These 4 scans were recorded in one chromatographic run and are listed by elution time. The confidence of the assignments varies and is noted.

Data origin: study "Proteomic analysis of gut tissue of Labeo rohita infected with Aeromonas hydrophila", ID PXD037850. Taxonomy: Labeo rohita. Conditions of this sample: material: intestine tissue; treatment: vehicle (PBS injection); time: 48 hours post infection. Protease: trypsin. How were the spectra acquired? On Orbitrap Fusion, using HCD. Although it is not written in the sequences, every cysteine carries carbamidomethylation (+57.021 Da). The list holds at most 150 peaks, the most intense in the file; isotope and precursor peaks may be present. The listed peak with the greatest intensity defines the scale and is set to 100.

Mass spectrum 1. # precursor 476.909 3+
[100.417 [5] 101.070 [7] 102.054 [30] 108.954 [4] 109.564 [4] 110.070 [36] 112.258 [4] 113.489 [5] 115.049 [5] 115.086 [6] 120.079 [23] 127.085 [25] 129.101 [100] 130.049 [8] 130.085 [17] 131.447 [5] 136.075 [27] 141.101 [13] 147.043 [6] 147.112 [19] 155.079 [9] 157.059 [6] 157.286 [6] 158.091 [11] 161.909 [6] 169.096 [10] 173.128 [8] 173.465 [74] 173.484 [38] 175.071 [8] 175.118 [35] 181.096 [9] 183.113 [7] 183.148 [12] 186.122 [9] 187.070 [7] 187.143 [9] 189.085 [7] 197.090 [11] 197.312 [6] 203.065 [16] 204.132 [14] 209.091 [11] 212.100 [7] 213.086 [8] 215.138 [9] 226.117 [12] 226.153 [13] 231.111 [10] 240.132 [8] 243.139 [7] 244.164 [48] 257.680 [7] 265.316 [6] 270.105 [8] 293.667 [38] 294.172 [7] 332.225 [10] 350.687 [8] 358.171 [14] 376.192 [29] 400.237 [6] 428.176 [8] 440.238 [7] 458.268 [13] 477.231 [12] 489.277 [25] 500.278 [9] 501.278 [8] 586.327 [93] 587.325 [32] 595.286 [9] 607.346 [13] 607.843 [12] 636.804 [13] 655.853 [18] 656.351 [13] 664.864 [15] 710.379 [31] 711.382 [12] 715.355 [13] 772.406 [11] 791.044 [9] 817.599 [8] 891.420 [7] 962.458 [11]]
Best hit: NKDPTTGEPLNSR (confidence 90%)
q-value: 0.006; Source protein: Calcineurin B homologous 1 (ROHU_011053, A0A498LVS8); Precursor neutral mass: 1427.705 Da
Assignments: 102.054 = immonium E, 158.091 = y1-NH3, 175.118 = y1, 226.117 = b2-NH3, 293.667 = y5++, 294.172 = y5++ isotope, 358.171 = b3, 376.192 = y3, 489.277 = y4, 586.327 = y5, 587.325 = y5 isotope

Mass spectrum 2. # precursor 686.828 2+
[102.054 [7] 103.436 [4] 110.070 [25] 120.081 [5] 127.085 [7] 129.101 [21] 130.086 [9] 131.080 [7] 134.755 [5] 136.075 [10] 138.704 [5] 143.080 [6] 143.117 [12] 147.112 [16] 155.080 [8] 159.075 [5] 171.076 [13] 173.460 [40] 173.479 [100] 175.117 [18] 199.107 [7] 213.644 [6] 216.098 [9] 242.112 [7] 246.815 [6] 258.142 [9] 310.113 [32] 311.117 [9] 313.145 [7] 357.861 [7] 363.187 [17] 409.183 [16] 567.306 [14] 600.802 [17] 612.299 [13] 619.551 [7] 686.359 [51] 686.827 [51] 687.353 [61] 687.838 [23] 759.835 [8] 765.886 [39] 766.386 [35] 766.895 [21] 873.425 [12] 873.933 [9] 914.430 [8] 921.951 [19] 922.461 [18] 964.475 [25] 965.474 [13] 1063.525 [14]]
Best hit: DGHVCGGTIISEK (confidence 80%)
Precursor neutral mass: 1371.641 Da
Assignments: 102.054 = immonium E, 110.070 = immonium H, 129.101 = y1-H2O, 130.086 = y1-NH3, 147.112 = y1, 216.098 = internal-GGT, 258.142 = y2-H2O, 310.113 = b3, 311.117 = b3 isotope, 363.187 = y3, 409.183 = b4, 600.802 = y11++, 686.827 = p++, 964.475 = y9, 965.474 = y9 isotope, 1063.525 = y10

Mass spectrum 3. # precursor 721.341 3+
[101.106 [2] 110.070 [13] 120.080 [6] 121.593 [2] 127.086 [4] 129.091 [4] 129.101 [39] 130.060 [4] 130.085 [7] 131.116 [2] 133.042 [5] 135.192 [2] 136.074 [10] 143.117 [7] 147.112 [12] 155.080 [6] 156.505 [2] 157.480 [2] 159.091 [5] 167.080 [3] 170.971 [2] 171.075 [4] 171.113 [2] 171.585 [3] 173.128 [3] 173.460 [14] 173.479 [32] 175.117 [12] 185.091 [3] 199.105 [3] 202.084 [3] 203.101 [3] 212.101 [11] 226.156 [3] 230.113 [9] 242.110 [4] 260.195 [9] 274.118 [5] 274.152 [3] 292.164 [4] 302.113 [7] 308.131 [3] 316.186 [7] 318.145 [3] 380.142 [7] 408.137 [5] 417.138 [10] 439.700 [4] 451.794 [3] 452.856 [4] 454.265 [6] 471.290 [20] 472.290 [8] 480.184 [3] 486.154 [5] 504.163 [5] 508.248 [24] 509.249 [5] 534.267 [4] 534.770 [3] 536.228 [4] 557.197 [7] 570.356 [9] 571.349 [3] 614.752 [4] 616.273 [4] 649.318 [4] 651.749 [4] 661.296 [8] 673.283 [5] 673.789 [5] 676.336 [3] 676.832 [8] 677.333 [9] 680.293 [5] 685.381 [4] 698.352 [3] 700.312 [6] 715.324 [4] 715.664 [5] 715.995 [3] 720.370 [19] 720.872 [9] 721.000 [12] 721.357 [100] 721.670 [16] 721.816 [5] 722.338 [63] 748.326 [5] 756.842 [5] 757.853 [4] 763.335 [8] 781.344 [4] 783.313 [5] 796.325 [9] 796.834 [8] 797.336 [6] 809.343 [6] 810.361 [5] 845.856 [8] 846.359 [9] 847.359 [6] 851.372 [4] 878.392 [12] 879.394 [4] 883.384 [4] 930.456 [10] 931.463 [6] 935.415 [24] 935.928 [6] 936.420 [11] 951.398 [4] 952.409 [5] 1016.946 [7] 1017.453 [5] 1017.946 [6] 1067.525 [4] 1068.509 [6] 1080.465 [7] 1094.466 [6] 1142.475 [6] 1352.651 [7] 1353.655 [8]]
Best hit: no confident match
Precursor neutral mass: 2161.001 Da

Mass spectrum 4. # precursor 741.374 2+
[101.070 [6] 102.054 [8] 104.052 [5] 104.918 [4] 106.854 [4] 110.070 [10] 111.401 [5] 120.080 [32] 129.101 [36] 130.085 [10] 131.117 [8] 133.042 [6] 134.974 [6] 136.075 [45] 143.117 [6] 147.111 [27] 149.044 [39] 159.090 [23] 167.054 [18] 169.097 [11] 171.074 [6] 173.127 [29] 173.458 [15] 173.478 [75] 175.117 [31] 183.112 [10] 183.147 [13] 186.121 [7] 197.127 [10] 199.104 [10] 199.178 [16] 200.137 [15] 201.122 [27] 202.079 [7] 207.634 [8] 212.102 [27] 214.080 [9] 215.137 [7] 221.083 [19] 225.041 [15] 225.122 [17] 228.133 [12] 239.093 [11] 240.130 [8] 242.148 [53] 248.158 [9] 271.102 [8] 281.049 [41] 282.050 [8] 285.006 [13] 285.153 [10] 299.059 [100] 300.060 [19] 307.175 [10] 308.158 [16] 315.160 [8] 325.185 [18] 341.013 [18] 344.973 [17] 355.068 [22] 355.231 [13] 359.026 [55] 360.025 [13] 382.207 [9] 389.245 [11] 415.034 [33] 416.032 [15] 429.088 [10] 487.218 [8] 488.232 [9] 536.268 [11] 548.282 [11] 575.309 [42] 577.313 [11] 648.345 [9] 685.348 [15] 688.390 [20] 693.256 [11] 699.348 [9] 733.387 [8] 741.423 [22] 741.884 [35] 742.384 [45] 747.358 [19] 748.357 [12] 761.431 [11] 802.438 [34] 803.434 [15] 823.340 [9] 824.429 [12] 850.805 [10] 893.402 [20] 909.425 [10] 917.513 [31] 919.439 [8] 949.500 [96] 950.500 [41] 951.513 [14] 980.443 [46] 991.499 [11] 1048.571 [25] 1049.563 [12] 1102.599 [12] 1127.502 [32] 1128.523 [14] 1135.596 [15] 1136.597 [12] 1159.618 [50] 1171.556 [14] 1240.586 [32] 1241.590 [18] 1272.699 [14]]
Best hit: LQLFSSSVDCGIR (confidence 80%) or GSSNSVFNLGEITR isolated at M+1 (confidence 5%)
More than one peptide fits the precursor and some of the fragments.
Precursor neutral mass: 1480.733 Da
Assignments, assuming the first: 101.070 = immonium Q, 120.080 = immonium F, 133.042 = immonium C(cam), 175.117 = y1, 225.122 = b2-NH3, 242.148 = b2, 355.231 = b3, 893.402 = y8, 980.443 = y9, 1127.502 = y10, 1240.586 = y11, 1241.590 = y11 isotope